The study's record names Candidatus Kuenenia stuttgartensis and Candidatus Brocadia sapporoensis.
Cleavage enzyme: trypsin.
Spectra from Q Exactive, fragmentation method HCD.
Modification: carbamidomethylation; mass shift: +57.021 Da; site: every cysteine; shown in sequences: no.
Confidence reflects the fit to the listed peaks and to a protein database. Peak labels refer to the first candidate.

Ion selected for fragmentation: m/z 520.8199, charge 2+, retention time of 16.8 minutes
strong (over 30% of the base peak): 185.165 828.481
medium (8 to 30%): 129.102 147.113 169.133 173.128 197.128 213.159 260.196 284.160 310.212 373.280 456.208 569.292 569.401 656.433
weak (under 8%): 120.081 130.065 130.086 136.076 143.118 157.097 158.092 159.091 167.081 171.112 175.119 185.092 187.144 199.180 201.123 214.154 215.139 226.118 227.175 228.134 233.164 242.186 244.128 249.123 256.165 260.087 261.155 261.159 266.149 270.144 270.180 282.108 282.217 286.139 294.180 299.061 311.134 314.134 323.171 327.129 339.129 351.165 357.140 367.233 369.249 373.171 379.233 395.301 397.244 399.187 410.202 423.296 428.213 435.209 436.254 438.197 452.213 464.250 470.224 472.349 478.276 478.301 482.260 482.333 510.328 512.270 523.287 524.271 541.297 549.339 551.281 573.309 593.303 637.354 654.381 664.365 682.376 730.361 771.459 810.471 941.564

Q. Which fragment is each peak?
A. 129.102: y1-H2O, 130.086: y1-NH3, 143.118: int(IG-CO), 147.113: y1, 157.097: int(SP-CO), 167.081: int(SP-H2O), 169.133: int(PV-CO), 171.112: int(IG), 185.092: int(SP), 185.165: a2, 197.128: int(PV), 199.180: int(IL-CO), 213.159: b2, 227.175: int(IL), 242.186: a3, 260.087: int(GDS), 260.196: y2, 266.149: int(SPV-H2O), 270.180: b3, 284.160: int(SPV), 286.139: int(IGD), 310.212: int(PVI), 357.140: int(GDSP), 373.171: int(IGDS), 373.280: y3, 397.244: int(SPVI), 399.187: int(DSPV), 423.296: int(PVIL), 472.349: y4, 541.297: a6, 551.281: b6-H2O, 569.292: b6, 569.401: y5, 656.433: y6, 771.459: y7, 810.471: y8-H2O, 828.481: y8, 941.564: y9

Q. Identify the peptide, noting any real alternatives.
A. VIGDSPVILK, near certain